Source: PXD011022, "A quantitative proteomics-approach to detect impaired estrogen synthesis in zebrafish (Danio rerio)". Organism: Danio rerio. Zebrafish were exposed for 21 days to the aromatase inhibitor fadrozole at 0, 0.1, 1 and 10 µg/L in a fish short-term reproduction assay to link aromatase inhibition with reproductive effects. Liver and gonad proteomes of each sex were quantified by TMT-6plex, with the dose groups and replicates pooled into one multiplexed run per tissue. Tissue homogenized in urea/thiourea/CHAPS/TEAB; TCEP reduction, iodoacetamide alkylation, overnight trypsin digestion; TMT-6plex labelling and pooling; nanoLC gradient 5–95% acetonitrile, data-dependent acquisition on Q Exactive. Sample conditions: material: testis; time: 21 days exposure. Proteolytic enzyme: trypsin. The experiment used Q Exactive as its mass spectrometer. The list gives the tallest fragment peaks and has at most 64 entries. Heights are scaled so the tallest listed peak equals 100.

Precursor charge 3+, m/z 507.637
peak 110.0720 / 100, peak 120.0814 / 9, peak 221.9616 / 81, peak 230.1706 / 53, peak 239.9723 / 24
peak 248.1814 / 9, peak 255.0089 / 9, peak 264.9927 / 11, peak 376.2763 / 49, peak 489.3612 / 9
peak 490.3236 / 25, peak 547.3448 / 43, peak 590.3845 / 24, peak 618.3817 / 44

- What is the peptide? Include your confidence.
  [TMT6plex]-IFGAHNYLK[TMT6plex]
Reliability: 99%

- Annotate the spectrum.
  - 110.0720: immonium H
- 120.0814: immonium F
- 230.1706: tag ion
- 376.2763: y1
- 489.3612: y2
- 490.3236: b2
- 547.3448: b3
- 590.3845: a4
- 618.3817: b4

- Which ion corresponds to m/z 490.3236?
  m/z 490.3236 is assigned as b2, that is, the first 2 residues (IF), charge 1+.

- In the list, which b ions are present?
  b2, b3 and b4.

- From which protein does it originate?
  26S proteasome non-ATPase regulatory subunit 5 (psmd5, F1QU35), residues 473 to 481.

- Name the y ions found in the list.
  y1 and y2.